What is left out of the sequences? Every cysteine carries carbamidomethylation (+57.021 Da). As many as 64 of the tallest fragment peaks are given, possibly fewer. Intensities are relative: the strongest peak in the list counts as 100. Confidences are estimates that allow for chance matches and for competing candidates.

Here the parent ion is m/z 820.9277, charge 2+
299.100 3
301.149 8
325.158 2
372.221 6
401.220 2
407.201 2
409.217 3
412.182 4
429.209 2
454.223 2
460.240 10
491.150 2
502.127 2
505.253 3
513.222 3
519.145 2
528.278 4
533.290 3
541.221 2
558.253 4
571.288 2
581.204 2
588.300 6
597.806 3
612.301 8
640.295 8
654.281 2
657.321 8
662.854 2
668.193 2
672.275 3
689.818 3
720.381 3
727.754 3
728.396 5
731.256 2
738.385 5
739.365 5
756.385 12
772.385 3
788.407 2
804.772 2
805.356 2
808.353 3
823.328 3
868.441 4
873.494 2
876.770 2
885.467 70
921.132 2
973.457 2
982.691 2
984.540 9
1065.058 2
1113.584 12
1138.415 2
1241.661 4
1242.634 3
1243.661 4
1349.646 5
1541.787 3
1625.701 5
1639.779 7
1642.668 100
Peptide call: VSGGVQEVPLSQPESK
Certainty: near certain, 99%
Modified residues: none
Precursor error: -0.5 ppm
Bonds covered: 9 of 15
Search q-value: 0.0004
From protein: Collagen alpha-3(VI) chain (Col6a3, E9PWQ3)
Position in protein: 819-834
Species: Mus musculus
Residues whose order the peaks leave open: S2-G4, L10-S11, P13-K16
Ion assignments: 301.149 (b4), 460.240 (y4), 528.278 (b6), 588.300 (y5), 640.295 (b7-17), 657.321 (b7), 728.396 (a8), 738.385 (b8-18), 739.365 (b8-17), 756.385 (b8), 788.407 (y7), 868.441 (y8-17), 885.467 (y8), 984.540 (y9), 1113.584 (y10), 1241.661 (y11), 1541.787 (y15)

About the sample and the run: The sample analysed here came from Mus musculus. Conditions of this sample: material: sperm from caudal epididymis; time: 8 weeks old; multiplexed genotypes: Tmem232 knockout and wild type. The protease here was trypsin. The measurements were made on timsTOF Pro. Fragment peaks have been charge-reduced to 1+ wherever their charge could be determined.